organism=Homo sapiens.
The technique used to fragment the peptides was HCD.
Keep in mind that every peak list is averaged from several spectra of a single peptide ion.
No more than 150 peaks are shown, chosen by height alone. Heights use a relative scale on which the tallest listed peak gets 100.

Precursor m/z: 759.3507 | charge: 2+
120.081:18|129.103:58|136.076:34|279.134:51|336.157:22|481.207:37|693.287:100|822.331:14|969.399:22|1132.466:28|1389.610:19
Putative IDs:
- KSGIYFEPDC[Carbamidomethyl]SSK	very high
Mods: carbamidomethylation on C10
Calculated mass: 1516.6868 Da
Protein match: Cathepsin L2 (CTSV, O60911)
Location: 261-273
Annotation: y6+ (693.287), y1-H2O+ (129.103), y4+ (481.207), immonium Y (136.076), y9+ (1132.466), y8+ (969.399), y12+ (1389.610), immonium F (120.081), y7+ (822.331)